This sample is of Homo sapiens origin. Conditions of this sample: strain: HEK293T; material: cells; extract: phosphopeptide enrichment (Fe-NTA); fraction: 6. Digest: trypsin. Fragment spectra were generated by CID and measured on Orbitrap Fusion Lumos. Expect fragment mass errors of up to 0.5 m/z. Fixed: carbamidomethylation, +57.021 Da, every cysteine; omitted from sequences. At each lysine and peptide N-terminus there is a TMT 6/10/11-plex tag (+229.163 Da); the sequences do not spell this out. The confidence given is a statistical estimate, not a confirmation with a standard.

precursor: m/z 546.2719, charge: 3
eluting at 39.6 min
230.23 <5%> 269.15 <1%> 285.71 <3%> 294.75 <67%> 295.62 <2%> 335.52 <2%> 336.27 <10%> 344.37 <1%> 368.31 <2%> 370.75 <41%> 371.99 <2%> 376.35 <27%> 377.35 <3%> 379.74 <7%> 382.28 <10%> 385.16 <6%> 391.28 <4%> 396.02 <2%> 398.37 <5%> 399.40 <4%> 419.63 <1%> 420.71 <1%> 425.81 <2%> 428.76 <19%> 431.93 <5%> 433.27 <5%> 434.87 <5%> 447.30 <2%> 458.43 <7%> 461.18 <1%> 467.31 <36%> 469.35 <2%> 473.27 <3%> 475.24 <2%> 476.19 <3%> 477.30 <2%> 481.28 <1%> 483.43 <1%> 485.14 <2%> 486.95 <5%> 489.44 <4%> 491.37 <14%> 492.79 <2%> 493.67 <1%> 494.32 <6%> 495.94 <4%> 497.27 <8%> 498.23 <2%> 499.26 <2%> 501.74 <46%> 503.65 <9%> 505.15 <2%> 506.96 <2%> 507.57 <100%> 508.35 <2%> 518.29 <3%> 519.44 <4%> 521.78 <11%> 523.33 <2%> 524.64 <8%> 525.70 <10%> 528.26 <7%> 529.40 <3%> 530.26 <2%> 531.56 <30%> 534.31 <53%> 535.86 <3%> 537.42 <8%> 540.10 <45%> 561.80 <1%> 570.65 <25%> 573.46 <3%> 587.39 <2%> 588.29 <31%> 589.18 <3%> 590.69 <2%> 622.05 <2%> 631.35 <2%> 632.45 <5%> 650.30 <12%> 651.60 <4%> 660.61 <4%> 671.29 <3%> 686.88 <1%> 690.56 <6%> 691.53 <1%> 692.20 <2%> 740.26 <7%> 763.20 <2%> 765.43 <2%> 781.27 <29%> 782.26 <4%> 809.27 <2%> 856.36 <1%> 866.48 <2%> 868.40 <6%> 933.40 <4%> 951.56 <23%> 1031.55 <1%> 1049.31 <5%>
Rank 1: FTATMST[+79.9663]PDK
Probability: 98%
Elemental formula: C63[13C]8H116N13[15N]2O24PS | Precursor error: -2.8 ppm | Share of listed intensity explained: 41% | Source protein: Protein lin-9 homolog (LIN9, Q5TKA1) | Location: 90-99 | Neutral mass: 1635.794 Da
Annotation: 294.75 [y3^2], 336.27 [y4-H3PO4^2], 376.35 [y1], 379.74 [y5-H3PO4^2], 382.28 [b5-H2O^2], 428.76 [y5^2], 473.27 [y2-H2O], 476.19 [b7-H3PO4^2], 491.37 [y2], 494.32 [y6^2], 525.70 [b7^2], 531.56 [y8-H3PO4^2], 540.10 [precursor-H2O^3], 588.29 [y3], 589.18 [y3 isotope], 650.30 [b4], 671.29 [y4-H3PO4], 781.27 [b5], 782.26 [b5 isotope], 868.40 [b6], 951.56 [b7-H3PO4], 1049.31 [b7]